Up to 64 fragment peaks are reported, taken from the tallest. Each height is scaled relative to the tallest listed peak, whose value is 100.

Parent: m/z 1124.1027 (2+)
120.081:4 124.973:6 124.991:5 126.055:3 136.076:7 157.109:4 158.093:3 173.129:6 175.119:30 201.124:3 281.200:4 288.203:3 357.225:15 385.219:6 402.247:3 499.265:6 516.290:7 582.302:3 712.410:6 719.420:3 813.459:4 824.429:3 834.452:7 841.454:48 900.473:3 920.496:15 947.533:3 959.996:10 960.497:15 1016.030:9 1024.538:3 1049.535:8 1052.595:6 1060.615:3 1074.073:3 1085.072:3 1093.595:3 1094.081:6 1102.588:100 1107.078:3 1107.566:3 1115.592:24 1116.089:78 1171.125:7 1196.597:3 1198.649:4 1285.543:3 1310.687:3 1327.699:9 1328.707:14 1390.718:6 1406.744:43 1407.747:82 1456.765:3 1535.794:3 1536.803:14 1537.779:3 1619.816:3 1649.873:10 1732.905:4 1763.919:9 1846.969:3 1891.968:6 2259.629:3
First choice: TVRQNLEPLFEQYINNLR
Probability correct: 99%
Alternatives: none
Backbone bonds with an ion: 11 of 17
Fragment matches:
120.081 4 immonium F
124.973 6 ?
124.991 5 ?
126.055 3 ?
136.076 7 immonium Y
157.109 4 y1-18
158.093 3 y1-17
173.129 6 a2
175.119 30 y1
201.124 3 b2
281.200 4 ?
288.203 3 y2
357.225 15 b3
385.219 6 y3-17
402.247 3 y3
499.265 6 y4-17
516.290 7 y4
582.302 3 b5-17
712.410 6 b6
719.420 3 ?
813.459 4 a7
824.429 3 b7-17
834.452 7 ?
841.454 48 b7
900.473 3 ?
920.496 15 y7
947.533 3 ?
959.996 10 ?
960.497 15 ?
1016.030 9 ?
1024.538 3 ?
1049.535 8 y8
1052.595 6 ?
1060.615 3 ?
1074.073 3 ?
1085.072 3 ?
1093.595 3 ?
1094.081 6 ?
1102.588 100 ?
1107.078 3 ?
1107.566 3 ?
1115.592 24 precursor-17^2+
1116.089 78 ?
1171.125 7 ?
1196.597 3 y9
1198.649 4 b10
1285.543 3 ?
1310.687 3 b11-17
1327.699 9 b11
1328.707 14 b11 13C
1390.718 6 ?
1406.744 43 y11
1407.747 82 ?
1456.765 3 ?
1535.794 3 y12
1536.803 14 ?
1537.779 3 ?
1619.816 3 ?
1649.873 10 ?
1732.905 4 ?
1763.919 9 ?
1846.969 3 ?
1891.968 6 ?
2259.629 3 ?

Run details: Biological source: Homo sapiens. The study compares the metaproteome (human and bacterial proteins) of chewing-stimulated saliva from patients with periodontitis, patients with dental caries and orally healthy individuals, with 10 subjects per group. Each saliva sample was analysed once by shotgun proteomics. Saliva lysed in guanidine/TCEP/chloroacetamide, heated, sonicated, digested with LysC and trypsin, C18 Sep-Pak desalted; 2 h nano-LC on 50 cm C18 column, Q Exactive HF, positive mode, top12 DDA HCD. Digestion enzyme: trypsin. Precursor fragmentation: HCD.